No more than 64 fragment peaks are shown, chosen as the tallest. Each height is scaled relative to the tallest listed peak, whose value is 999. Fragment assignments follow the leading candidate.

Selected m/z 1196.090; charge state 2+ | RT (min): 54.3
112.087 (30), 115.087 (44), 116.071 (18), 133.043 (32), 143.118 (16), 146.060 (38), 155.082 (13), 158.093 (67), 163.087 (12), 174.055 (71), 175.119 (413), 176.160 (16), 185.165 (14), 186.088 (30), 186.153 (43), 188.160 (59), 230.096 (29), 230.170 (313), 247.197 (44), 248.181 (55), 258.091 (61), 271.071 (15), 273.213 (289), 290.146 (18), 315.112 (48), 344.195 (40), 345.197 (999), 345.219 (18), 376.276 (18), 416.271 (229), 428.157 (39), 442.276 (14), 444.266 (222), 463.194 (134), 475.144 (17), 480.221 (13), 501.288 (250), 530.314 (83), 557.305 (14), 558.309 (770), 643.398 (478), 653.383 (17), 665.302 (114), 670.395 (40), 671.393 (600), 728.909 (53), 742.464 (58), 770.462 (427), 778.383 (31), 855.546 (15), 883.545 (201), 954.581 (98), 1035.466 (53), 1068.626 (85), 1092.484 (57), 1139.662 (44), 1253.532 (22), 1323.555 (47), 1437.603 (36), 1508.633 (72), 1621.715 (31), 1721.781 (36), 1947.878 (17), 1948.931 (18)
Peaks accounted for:
| m/z | ion |
|---|---|
| 175.119 | y1 +R |
| 290.146 | y2 +D |
| 480.221 | y3 +W[+3.9949] |
| 665.302 | y5 +GQ |
| 778.383 | y6 +I |
| 1035.466 | y8 +PC[+57.0215] |
| 1092.484 | y9 +G |
| 1323.555 | y11 +AC[+57.0215] |
| 1437.603 | y12 +N |
| 1508.633 | y13 +A |
| 1621.715 | y14 +L |
| 345.197 | b1 +[+229.1629]-D |
| 444.266 | b2 +V |
| 501.288 | b3 +G |
| 558.309 | b4 +G |
| 671.393 | b5 +I |
| 770.462 | b6 +V |
| 883.545 | b7 +L |
| 954.581 | b8 +A |
| 1068.626 | b9 +N |
| 1139.662 | b10 +A |
| 158.093 | y1-17 |
| 463.194 | y3-17 |
| 653.383 | b5-18 |
| 416.271 | a2 |
| 530.314 | a4 |
| 643.398 | a5 |
| 742.464 | a6 |
| 855.546 | a7 |
| 155.082 | int(GP) |
| 186.088 | int(AN) |
| 230.096 | int(PC[+57.0215]-28) |
| 258.091 | int(PC[+57.0215]) |
| 315.112 | int(C[+57.0215]GP) |
| 475.144 | int(C[+57.0215]GPC[+57.0215]) |
| 112.087 | imm. R-17 |
| 133.043 | imm. C(cam) |
| 230.170 | cleaved tag |
Assignment: [+229.1629]-DVGGIVLANAC[+57.0215]GPC[+57.0215]IGQW[+3.9949]DR - 0.90
PTMs: a TMT 6/10/11-plex tag on the N-terminus, carbamidomethylation on C11, carbamidomethylation on C14 and oxidation to kynurenine on W18
Calculated mass: 2390.1674 Da
Backbone bonds with an ion: 17 of 19
Protein's organism: Mus musculus
Order taken from the database: P13-C14, G16-Q17

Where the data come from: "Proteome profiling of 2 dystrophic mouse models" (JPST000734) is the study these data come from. Material from Mus musculus was analysed. Recorded for this sample: strain: C57BL/6 background; material: tibialis anterior muscle; health: mixed: healthy and Duchenne muscular dystrophy models; multiplexed genotypes: wild type, mdx, mdx52 (3 mice each); fraction: IEF fraction 23. The protease here was trypsin. The mass spectrometer used was Q Exactive, with HCD as the fragmentation method.